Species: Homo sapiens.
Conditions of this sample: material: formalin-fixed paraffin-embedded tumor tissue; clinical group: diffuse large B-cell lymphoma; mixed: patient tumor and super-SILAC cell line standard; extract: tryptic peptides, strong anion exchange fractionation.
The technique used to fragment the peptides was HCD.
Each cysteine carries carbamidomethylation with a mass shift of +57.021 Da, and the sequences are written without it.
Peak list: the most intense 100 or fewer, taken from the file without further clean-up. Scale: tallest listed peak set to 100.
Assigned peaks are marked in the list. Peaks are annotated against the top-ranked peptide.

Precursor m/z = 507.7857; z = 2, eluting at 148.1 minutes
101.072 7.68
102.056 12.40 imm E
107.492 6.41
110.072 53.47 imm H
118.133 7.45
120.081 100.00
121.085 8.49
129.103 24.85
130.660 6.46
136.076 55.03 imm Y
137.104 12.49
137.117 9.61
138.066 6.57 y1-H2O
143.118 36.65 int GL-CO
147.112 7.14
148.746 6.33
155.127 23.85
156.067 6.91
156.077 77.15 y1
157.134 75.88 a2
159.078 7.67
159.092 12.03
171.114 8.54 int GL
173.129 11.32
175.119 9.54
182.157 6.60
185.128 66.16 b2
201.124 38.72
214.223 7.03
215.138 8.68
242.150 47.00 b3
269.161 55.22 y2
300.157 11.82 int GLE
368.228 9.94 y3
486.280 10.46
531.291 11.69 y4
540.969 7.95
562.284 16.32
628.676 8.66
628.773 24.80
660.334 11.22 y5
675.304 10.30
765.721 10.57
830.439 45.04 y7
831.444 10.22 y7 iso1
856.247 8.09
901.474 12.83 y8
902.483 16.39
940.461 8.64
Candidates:
1. LAGLEYVLH - very high
Modified residues: none; Formula: C48H75N11O13; Calculated monoisotopic mass: 1013.5546 Da